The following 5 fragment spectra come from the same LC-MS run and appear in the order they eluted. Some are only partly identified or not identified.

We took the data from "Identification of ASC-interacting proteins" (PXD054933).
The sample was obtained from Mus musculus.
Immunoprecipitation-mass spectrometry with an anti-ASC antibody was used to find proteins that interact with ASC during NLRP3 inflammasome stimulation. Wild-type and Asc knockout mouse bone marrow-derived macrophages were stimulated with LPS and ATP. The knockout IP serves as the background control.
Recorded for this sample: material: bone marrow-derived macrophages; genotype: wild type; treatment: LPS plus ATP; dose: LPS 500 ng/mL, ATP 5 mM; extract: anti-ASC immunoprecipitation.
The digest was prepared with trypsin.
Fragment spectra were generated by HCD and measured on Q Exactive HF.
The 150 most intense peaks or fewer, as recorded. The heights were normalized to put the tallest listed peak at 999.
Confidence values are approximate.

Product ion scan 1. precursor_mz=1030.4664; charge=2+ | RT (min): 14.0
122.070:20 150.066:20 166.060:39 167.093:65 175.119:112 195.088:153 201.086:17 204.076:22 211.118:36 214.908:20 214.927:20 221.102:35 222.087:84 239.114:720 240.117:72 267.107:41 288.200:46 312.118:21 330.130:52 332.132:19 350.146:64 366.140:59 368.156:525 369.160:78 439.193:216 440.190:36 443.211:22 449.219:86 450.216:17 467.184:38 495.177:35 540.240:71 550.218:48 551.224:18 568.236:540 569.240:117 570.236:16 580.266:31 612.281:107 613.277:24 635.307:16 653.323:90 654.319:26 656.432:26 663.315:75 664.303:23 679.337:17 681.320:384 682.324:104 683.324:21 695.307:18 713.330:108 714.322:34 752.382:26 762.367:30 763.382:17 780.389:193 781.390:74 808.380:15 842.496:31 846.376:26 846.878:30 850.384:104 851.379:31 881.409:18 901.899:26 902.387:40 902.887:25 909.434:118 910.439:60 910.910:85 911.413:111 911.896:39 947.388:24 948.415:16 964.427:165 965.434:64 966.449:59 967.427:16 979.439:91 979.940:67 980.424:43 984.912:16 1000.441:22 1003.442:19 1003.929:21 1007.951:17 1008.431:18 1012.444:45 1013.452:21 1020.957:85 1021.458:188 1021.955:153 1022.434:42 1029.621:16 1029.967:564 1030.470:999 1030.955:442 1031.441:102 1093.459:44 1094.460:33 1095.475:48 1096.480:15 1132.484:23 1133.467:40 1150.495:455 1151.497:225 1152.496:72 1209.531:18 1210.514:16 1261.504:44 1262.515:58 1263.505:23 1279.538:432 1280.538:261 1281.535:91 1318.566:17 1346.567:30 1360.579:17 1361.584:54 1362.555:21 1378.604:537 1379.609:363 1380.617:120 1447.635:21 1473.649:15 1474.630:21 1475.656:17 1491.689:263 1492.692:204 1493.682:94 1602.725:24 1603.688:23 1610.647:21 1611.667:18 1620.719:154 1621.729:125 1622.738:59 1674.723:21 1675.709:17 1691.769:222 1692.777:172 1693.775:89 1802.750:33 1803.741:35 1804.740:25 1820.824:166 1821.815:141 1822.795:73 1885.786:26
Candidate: THEAEIVEGENHTYC[+58.0055]IR via the M+1 peak
Probability: 90%
Alternative assignments: none found
Interpreted peaks:
175.119: y_1
201.086: internal EA
211.118: a_2
221.102: b_2-H2O
239.114: b_2
240.117: b_2 13C
267.107: internal HE
288.200: y_2
312.118: internal EAE-H2O
330.130: internal EAE
350.146: b_3-H2O
368.156: b_3
369.160: b_3 13C
439.193: b_4
443.211: internal EAEI
449.219: y_3
540.240: a_5
568.236: b_5
569.240: b_5 13C
612.281: y_4
653.323: a_6
663.315: b_6-H2O
681.320: b_6
682.324: b_6 13C
683.324: b_6 13C2
713.330: y_5
780.389: b_7
781.390: b_7 13C
850.384: y_6
901.899: y_15-H2O 2+
909.434: b_8
910.439: b_8 13C
910.910: y_15 2+
911.413: y_15 2+ 13C
964.427: y_7
965.434: y_7 13C
979.439: y_16 2+
979.940: y_16 2+ 13C
1020.957: precursor-H2O 2+
1021.458: precursor-NH3 2+
1021.955: precursor-NH3 2+ 13C
1029.967: precursor 2+
1030.470: precursor 2+ 13C
1132.484: y_9-H2O
1133.467: y_9-NH3
1150.495: y_9
1151.497: y_9 13C
1152.496: y_9 13C2
1209.531: b_11
1262.515: y_10-NH3
1279.538: y_10
1280.538: y_10 13C
1281.535: y_10 13C2
1361.584: y_11-NH3
1378.604: y_11
1379.609: y_11 13C
1380.617: y_11 13C2
1447.635: b_13
1491.689: y_12
1492.692: y_12 13C
1602.725: y_13-H2O
1620.719: y_13
1621.729: y_13 13C
1622.738: y_13 13C2
1691.769: y_14
1692.777: y_14 13C
1693.775: y_14 13C2
1820.824: y_15
1821.815: y_15 13C

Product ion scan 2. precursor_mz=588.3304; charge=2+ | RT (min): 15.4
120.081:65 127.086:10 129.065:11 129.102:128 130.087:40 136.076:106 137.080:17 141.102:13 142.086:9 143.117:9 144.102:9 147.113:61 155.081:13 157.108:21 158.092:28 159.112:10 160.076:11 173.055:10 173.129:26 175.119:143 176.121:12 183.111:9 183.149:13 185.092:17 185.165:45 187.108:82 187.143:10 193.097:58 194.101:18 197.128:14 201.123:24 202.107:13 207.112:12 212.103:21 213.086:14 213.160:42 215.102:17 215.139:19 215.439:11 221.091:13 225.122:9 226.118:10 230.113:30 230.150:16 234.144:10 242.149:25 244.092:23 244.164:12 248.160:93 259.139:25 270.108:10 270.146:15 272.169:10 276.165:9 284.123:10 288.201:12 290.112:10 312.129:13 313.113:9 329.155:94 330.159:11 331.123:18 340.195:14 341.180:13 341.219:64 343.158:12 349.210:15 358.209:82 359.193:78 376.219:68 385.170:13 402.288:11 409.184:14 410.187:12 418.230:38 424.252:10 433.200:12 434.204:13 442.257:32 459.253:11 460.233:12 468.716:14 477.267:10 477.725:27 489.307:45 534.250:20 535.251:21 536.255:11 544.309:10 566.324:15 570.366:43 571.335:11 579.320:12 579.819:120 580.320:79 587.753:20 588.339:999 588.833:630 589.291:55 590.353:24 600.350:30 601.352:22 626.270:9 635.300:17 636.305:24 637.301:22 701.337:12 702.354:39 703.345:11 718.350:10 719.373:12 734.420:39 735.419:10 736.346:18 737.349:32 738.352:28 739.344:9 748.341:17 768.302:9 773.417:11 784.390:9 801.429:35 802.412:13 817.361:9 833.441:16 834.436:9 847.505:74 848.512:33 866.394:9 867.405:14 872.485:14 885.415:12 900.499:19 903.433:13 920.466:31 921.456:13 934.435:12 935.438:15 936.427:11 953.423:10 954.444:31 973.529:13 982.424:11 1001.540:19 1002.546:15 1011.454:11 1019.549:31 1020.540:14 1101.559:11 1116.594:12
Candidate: RGDLP[+15.9949]FVVTR
Probability: 75%
Alternative assignments: none found
Interpreted peaks:
120.081: immonium F
157.108: y_1-H2O
158.092: y_1-NH3
175.119: y_1
176.121: y_1 13C
259.139: y_2-NH3
276.165: y_2
312.129: b_3-NH3
329.155: b_3
330.159: b_3 13C
358.209: y_3-NH3
359.193: y_6-NH3 2+
424.252: y_7 2+
579.320: precursor-H2O 2+
579.819: precursor-NH3 2+
580.320: precursor-NH3 2+ 13C
702.354: b_6
734.420: y_6
735.419: y_6 13C
784.390: b_7-NH3
801.429: b_7
847.505: y_7
848.512: y_7 13C
900.499: b_8
1001.540: b_9
1002.546: b_9 13C
1019.549: y_9

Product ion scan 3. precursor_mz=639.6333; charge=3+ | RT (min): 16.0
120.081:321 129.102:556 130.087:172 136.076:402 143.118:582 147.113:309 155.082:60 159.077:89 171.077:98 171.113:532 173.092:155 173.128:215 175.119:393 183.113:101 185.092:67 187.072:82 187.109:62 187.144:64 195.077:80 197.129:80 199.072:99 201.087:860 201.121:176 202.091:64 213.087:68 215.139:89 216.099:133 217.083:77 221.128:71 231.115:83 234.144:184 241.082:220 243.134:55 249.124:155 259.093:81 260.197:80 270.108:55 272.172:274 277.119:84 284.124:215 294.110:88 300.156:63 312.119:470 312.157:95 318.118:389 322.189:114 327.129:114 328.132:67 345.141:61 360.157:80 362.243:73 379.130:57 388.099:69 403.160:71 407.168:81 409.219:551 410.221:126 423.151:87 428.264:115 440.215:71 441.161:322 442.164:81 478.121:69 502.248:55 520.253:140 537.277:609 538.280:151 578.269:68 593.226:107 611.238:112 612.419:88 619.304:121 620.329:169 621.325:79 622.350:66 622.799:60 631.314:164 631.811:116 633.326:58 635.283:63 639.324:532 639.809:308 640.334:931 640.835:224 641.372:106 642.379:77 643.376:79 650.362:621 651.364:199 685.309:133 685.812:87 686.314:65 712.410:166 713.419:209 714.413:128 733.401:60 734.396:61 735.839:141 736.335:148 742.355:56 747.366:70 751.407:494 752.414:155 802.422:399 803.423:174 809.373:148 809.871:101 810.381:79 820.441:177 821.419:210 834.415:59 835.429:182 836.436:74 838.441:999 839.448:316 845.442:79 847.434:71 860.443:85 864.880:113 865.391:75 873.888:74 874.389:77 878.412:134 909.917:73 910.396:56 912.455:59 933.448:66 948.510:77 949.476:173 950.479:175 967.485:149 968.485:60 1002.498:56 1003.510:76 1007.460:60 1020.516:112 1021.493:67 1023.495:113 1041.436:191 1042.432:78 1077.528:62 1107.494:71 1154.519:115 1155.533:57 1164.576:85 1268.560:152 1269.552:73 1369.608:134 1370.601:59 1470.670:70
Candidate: VAEFTTNLM[+31.9898]EEEEKSK
Probability: 90%
Alternative assignments: none found
PTMs: dioxidation on M9; Theoretical neutral mass: 1915.8721 Da; Order not fixed by the main ion series: V1-A2
Interpreted peaks:
120.081: immonium F
129.102: y_1-H2O
130.087: y_1-NH3
143.118: a_2
147.113: y_1
171.113: b_2
234.144: y_2
300.156: b_3
362.243: y_3
620.329: y_5
631.314: b_6-H2O
685.309: y_11 2+
685.812: y_11 2+ 13C
686.314: y_11 2+ 13C2
735.839: y_12 2+
736.335: y_12 2+ 13C
809.373: y_13 2+
809.871: y_13 2+ 13C
864.880: y_14-H2O 2+
873.888: y_14 2+
874.389: y_14 2+ 13C
878.412: y_7
1041.436: y_8
1042.432: y_8 13C
1154.519: y_9
1155.533: y_9 13C
1268.560: y_10
1369.608: y_11
1370.601: y_11 13C
1470.670: y_12

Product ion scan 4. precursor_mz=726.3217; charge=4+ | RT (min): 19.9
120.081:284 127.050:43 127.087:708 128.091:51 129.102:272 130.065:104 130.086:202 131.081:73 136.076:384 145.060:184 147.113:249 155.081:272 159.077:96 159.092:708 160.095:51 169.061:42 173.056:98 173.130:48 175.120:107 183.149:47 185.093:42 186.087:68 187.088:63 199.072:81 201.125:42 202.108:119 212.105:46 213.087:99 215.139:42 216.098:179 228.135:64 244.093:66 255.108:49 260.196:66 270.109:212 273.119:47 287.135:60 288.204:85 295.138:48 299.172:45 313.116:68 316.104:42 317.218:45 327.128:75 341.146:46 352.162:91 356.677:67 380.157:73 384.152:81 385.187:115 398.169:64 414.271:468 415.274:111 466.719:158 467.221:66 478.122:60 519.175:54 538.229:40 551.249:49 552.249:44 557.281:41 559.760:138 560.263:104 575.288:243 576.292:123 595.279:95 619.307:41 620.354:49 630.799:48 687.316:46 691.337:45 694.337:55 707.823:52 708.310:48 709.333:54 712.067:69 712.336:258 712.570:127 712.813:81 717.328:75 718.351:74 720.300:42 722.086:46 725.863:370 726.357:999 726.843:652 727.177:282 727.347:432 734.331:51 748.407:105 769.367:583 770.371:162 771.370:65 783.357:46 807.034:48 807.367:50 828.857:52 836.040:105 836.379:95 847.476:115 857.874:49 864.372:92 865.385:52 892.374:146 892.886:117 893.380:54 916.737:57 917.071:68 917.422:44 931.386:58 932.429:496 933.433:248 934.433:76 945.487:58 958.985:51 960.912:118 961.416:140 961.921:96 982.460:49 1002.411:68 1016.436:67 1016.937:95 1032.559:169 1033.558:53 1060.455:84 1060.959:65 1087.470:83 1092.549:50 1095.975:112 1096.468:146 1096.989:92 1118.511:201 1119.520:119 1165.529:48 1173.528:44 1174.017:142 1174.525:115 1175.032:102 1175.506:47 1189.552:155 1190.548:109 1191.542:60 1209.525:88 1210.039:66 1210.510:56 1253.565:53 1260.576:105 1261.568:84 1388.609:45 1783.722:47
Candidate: GPN[+0.9840]GASAGVAAQHSQC[+58.0055]FAAWYGHC[+58.0055]PGLK
Probability: 90%
Alternative assignments: none found
Interpreted peaks:
120.081: immonium F
127.087: a_2
128.091: a_2 13C
129.102: y_1-H2O
130.086: y_1-NH3
131.081: internal AS-CO
136.076: immonium Y
145.060: internal N[+0.9840]G-CO
147.113: y_1
155.081: b_2
159.077: internal AS
159.092: immonium W
160.095: immonium W 13C
173.056: internal N[+0.9840]G
185.093: internal PN[+0.9840]-CO
213.087: internal PN[+0.9840]
216.098: internal SQ
228.135: internal AGV
244.093: internal N[+0.9840]GA
260.196: y_2
270.109: b_3
287.135: internal GASA
299.172: internal AGVA
317.218: y_3
327.128: b_4
341.146: internal PN[+0.9840]GA
356.677: y_6 2+
380.157: b_5-H2O
385.187: y_7 2+
398.169: b_5
414.271: y_4
415.274: y_4 13C
466.719: y_8 2+
467.221: y_8 2+ 13C
538.229: b_7-H2O
551.249: b_13-H2O 2+
559.760: y_9 2+
560.263: y_9 2+ 13C
575.288: y_5
576.292: y_5 13C
595.279: y_10 2+
630.799: y_11 2+
712.067: y_27 4+
712.336: b_9
769.367: y_7
770.371: y_7 13C
771.370: y_7 13C2
783.357: b_10
892.374: y_15 2+
916.737: y_26 3+
917.071: y_26 3+ 13C
932.429: y_8
933.433: y_8 13C
934.433: y_8 13C2
960.912: y_16 2+
961.416: y_16 2+ 13C
961.921: y_16 2+ 13C2
982.460: b_12
1016.436: y_17-NH3 2+
1016.937: y_17-NH3 2+ 13C
1060.455: y_18 2+
1060.959: y_18 2+ 13C
1087.470: b_22-NH3 2+
1095.975: b_22 2+
1096.468: b_22 2+ 13C
1118.511: y_9
1119.520: y_9 13C
1165.529: y_21-NH3 2+
1174.017: y_21 2+
1174.525: y_21 2+ 13C
1175.032: y_21 2+ 13C2
1189.552: y_10
1190.548: y_10 13C
1191.542: y_10 13C2
1209.525: y_22 2+
1260.576: y_11

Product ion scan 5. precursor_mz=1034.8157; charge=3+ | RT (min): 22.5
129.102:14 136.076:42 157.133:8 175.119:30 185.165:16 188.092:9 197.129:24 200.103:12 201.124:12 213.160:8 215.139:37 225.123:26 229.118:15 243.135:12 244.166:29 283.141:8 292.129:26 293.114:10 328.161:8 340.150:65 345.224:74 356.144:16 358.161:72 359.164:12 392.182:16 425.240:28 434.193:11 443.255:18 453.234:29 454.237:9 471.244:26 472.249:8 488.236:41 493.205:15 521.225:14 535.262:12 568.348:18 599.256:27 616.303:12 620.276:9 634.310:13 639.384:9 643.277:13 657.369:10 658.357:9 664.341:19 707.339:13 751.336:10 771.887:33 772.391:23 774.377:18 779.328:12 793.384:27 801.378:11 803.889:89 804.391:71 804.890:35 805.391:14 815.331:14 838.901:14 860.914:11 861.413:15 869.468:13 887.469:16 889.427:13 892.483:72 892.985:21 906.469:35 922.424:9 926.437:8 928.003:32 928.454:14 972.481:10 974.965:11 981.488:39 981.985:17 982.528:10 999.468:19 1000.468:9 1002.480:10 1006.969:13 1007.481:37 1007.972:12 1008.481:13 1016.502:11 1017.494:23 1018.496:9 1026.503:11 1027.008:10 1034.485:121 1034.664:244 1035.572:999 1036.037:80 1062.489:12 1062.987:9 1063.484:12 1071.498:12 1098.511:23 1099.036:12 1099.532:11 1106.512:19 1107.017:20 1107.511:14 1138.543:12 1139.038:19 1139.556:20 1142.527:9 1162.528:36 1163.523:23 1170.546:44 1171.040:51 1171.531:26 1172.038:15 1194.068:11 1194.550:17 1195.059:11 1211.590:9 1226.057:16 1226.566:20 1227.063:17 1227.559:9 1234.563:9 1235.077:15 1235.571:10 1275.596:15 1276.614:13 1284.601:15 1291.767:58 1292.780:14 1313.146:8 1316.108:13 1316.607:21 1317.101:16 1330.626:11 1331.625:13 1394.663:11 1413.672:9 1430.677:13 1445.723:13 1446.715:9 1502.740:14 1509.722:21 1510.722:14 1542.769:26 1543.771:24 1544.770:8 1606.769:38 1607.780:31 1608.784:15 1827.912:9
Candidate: EIDLYQGAAQYENPPHIYALTDNM[+15.9949]YR via the M+1 peak
Probability: 99%
Alternative assignments: none found
PTMs: oxidation on M24; Theoretical neutral mass: 3100.4237 Da; Order not fixed by the main ion series: E1-I2, G7-A8, A9-Q10, Y11-E12, P15-H16, A19-L20, T21-D22, N23-Y25
Interpreted peaks:
136.076: immonium Y
175.119: y_1
200.103: internal GAA
215.139: a_2
225.123: b_2-H2O
243.135: b_2
328.161: internal QGAA
340.150: b_3-H2O
358.161: b_3
359.164: b_3 13C
392.182: internal DLY
453.234: b_4-H2O
454.237: b_4-H2O 13C
471.244: b_4
472.249: b_4 13C
535.262: y_4-CH4SO
599.256: y_4
616.303: b_5-H2O
634.310: b_5
751.336: y_6-CH4SO
771.887: y_13-CH4SO 2+
772.391: y_13-CH4SO 2+ 13C
801.378: b_7-H2O
803.889: y_13 2+
804.391: y_13 2+ 13C
804.890: y_13 2+ 13C2
805.391: y_13 2+ 13C3
815.331: y_6
860.914: y_14 2+
861.413: y_14 2+ 13C
974.965: y_16-CH4SO 2+
999.468: y_8
1000.468: y_8 13C
1006.969: y_16 2+
1034.485: precursor 3+
1062.489: y_17-NH3 2+
1062.987: y_17-NH3 2+ 13C
1063.484: y_17-NH3 2+ 13C2
1071.498: b_10-H2O
1106.512: y_18 2+
1107.017: y_18 2+ 13C
1107.511: y_18 2+ 13C2
1138.543: y_20-CH4SO 2+
1139.038: y_20-CH4SO 2+ 13C
1162.528: y_9
1163.523: y_9 13C
1170.546: y_20 2+
1171.040: y_20 2+ 13C
1226.057: y_21-NH3 2+
1226.566: y_21-NH3 2+ 13C
1227.063: y_21-NH3 2+ 13C2
1227.559: y_21-NH3 2+ 13C3
1234.563: y_21 2+
1275.596: y_10
1316.108: y_22 2+
1316.607: y_22 2+ 13C
1317.101: y_22 2+ 13C2
1394.663: y_11-H2O
1445.723: y_12-CH4SO
1446.715: y_12-CH4SO 13C
1509.722: y_12
1510.722: y_12 13C
1542.769: y_13-CH4SO
1543.771: y_13-CH4SO 13C
1544.770: y_13-CH4SO 13C2
1606.769: y_13
1607.780: y_13 13C
1608.784: y_13 13C2